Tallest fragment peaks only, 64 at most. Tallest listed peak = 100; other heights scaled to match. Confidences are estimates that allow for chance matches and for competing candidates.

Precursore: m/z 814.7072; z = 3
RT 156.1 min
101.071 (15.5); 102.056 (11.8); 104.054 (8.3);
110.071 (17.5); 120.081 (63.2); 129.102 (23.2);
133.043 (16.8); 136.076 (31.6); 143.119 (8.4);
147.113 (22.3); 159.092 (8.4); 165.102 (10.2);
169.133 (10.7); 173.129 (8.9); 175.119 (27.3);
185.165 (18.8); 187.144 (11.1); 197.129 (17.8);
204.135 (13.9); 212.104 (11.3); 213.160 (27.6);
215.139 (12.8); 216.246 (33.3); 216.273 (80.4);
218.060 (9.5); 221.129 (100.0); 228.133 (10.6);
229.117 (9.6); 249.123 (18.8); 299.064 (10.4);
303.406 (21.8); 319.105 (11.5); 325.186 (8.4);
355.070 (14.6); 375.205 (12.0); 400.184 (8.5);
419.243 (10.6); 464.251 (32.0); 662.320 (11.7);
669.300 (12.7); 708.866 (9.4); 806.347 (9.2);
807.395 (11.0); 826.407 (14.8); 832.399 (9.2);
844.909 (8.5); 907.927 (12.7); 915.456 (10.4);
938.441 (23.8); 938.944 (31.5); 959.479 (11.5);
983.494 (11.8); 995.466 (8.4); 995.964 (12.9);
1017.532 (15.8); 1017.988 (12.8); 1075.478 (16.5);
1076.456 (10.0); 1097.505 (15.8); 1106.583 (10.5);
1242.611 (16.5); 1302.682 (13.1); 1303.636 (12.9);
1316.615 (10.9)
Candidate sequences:
1) TFC(cam)GTPDYIAPEIIAYQPYGK + a calcium ion in place of two protons (+37.947 Da) (site open)	low, 40%
2) anything else	low, 60%
Peak identities:
101.071 (15.5) imm. Q; 102.056 (11.8) unassigned; 104.054 (8.3) unassigned;
110.071 (17.5) unassigned; 120.081 (63.2) imm. F; 129.102 (23.2) y1-H2O+;
133.043 (16.8) imm. C(cam); 136.076 (31.6) imm. Y; 143.119 (8.4) unassigned;
147.113 (22.3) y1+; 159.092 (8.4) unassigned; 165.102 (10.2) unassigned;
169.133 (10.7) unassigned; 173.129 (8.9) unassigned; 175.119 (27.3) unassigned;
185.165 (18.8) unassigned; 187.144 (11.1) unassigned; 197.129 (17.8) unassigned;
204.135 (13.9) y2+; 212.104 (11.3) unassigned; 213.160 (27.6) unassigned;
215.139 (12.8) unassigned; 216.246 (33.3) unassigned; 216.273 (80.4) unassigned;
218.060 (9.5) unassigned; 221.129 (100.0) a2+; 228.133 (10.6) unassigned;
229.117 (9.6) unassigned; 249.123 (18.8) b2+; 299.064 (10.4) unassigned;
303.406 (21.8) unassigned; 319.105 (11.5) internal C(cam)GT; 325.186 (8.4) unassigned;
355.070 (14.6) unassigned; 375.205 (12.0) unassigned; 400.184 (8.5) unassigned;
419.243 (10.6) unassigned; 464.251 (32.0) y4+; 662.320 (11.7) unassigned;
669.300 (12.7) unassigned; 708.866 (9.4) unassigned; 806.347 (9.2) unassigned;
807.395 (11.0) unassigned; 826.407 (14.8) y7+; 832.399 (9.2) y14++;
844.909 (8.5) unassigned; 907.927 (12.7) unassigned; 915.456 (10.4) unassigned;
938.441 (23.8) y16++; 938.944 (31.5) y16++ isotope; 959.479 (11.5) unassigned;
983.494 (11.8) unassigned; 995.466 (8.4) unassigned; 995.964 (12.9) unassigned;
1017.532 (15.8) unassigned; 1017.988 (12.8) unassigned; 1075.478 (16.5) unassigned;
1076.456 (10.0) unassigned; 1097.505 (15.8) y19++; 1106.583 (10.5) unassigned;
1242.611 (16.5) unassigned; 1302.682 (13.1) unassigned; 1303.636 (12.9) unassigned;
1316.615 (10.9) y11+

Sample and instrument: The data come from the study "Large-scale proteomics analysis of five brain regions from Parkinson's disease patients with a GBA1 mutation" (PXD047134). The sample was sourced from Homo sapiens. Proteins were proteolysed with trypsin. Fragment spectra were generated by HCD and measured on Q Exactive HF.